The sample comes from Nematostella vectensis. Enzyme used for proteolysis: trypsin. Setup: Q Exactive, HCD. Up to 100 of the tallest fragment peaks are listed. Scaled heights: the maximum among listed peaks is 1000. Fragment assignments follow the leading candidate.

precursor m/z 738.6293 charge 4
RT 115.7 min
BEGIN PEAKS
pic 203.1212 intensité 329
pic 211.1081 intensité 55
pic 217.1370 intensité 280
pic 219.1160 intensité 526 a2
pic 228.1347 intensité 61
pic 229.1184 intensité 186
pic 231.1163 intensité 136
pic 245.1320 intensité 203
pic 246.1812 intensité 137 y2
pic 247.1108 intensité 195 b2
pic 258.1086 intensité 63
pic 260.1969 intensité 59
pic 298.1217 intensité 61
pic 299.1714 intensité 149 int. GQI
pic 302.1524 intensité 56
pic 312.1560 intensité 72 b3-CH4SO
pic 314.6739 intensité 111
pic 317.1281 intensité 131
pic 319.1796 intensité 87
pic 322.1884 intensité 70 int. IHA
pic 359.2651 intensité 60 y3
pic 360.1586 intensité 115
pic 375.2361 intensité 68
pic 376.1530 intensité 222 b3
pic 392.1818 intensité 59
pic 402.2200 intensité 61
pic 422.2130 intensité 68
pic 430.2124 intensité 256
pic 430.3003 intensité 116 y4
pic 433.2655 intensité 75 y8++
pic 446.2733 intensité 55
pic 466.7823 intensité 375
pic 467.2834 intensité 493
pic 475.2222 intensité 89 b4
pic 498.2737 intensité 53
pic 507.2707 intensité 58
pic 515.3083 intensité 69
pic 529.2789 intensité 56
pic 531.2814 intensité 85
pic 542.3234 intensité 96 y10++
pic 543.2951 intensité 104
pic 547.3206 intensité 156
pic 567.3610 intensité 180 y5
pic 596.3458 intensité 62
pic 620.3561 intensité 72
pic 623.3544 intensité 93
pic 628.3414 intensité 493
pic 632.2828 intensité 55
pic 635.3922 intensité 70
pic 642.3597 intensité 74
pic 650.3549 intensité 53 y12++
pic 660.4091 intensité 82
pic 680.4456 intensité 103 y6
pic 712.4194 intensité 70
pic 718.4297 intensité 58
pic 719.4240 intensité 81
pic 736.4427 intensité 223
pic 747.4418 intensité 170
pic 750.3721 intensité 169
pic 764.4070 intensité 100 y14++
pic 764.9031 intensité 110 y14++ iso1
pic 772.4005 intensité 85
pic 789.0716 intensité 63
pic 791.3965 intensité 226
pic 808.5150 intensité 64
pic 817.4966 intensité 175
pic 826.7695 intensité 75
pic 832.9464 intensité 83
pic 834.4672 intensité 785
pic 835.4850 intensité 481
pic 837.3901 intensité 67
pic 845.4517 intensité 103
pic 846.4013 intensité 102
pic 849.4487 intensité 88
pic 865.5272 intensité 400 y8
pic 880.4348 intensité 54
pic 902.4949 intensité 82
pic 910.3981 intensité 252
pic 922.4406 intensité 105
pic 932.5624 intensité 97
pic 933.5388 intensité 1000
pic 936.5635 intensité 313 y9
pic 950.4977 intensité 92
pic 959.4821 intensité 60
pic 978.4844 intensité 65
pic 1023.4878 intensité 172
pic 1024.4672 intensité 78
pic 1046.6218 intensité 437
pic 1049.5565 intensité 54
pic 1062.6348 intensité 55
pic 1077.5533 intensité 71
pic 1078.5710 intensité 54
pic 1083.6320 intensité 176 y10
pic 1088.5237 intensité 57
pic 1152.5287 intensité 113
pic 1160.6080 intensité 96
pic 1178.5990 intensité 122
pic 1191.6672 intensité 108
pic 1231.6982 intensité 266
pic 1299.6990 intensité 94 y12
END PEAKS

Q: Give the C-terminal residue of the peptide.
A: The residue is lysine (K).

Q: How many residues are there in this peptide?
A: 27 amino acid residues.

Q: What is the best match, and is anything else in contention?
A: M(ox)VEVLAEEAHVVTPMSEFAGQIHAIVK [85%]; else MVEVLAEEAHVVTPM(ox)SEFAGQIHAIVK [10%]

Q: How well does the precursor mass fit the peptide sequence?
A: Theoretical m/z 738.6306; mass error -1.7 ppm.

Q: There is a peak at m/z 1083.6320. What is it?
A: The ion at m/z 1083.6320 is y10, corresponding to the last 10 residues (FAGQIHAIVK), charge 1+.